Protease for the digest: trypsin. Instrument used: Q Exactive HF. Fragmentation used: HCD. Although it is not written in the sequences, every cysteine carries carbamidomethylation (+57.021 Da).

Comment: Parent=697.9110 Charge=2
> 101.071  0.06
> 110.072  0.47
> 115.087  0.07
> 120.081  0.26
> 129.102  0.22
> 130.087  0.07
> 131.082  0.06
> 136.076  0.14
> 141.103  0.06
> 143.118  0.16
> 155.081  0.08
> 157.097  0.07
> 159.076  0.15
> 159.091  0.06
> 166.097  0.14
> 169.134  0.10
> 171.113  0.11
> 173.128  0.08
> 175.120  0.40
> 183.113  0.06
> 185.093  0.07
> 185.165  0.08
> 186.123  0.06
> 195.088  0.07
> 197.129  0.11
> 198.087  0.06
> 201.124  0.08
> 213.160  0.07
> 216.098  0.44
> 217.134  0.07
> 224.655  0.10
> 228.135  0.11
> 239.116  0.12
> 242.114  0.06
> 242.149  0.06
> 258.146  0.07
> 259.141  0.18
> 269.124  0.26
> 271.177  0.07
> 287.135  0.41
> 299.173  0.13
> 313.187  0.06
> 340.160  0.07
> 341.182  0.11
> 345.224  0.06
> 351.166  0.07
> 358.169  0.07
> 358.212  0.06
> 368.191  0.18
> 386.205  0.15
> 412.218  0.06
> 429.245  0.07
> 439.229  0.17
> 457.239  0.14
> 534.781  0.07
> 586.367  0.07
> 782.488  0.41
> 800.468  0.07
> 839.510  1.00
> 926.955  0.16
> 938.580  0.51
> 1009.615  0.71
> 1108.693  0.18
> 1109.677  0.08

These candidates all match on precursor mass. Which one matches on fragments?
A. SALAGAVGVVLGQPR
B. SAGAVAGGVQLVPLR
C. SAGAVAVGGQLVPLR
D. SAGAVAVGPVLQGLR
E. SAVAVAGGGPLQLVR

Answer: D
Compare the matched b and y ions: 3 for A, 9 for B, 11 for C, 13 for D and 5 for E.

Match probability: 99%
Peak annotations: 839.510 y8; 1009.615 y10; 938.580 y9; 216.098 b3; 287.135 b4; 782.488 y7; 175.120 y1; 269.124 b4-H2O; 129.102 int VG-CO; 259.141 a4; 368.191 b5-H2O; 1108.693 y11; 439.229 b6-H2O; 143.118 int AV-CO; 386.205 b5; 159.076 b2; 457.239 b6; 299.173 int LQG; 197.129 int PV; 171.113 int AV; 228.135 int GAV; 169.134 int PV-CO; 155.081 int GP; 185.165 int VL-CO; 213.160 int VL; 271.177 y2-NH3; 429.245 a6; 586.367 y5; 157.097 int VG; 345.224 y3; 101.071 Imm-Q; 198.087 b3-H2O; 131.082 a2; 242.149 int LQ